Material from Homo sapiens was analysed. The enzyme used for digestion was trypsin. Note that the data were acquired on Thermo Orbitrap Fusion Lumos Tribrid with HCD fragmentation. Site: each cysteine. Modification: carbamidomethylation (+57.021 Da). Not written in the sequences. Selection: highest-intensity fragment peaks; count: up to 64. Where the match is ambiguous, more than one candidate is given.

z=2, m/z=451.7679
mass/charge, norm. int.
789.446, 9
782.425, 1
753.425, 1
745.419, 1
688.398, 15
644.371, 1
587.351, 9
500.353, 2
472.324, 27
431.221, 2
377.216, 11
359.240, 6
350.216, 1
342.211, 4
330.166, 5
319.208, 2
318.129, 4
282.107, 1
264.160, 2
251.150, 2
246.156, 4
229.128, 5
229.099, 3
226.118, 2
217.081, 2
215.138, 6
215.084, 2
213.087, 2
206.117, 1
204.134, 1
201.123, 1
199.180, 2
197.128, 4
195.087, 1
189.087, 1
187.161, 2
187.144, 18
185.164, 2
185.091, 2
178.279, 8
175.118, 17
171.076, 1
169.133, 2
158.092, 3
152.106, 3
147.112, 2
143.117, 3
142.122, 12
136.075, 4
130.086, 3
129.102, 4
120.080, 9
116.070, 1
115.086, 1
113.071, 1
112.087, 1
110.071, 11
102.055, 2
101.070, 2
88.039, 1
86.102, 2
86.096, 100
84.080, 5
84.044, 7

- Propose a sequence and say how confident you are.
  ITTDLLAR, probability 0.99

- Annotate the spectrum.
  y1+: 175.12
y2+: 246.16
y3+: 359.24
y4+: 472.32
y5+: 587.35
y6+: 688.40
y7+: 789.45
b2+: 215.14
y1-NH3+: 158.09
y2-NH3+: 229.13
y3-NH3+: 342.21
b2-H2O+: 197.13
a2+: 187.14
int(TD-CO): 189.09
int(TD): 217.08
int(TTD): 318.13
int(TDL): 330.17
imm L/I: 86.10
imm D: 88.04
imm R-NH3: 112.09

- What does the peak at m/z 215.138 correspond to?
  m/z 215.138, ion b2+, the first 2 residues (IT), charge 1+.

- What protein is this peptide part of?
  Eukaryotic initiation factor 4A-I (EIF4A1, P60842), residues 327 to 334 (other genes whose proteins hold it: 1).

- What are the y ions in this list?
  y1, y2, y3, y4, y5, y6 and y7.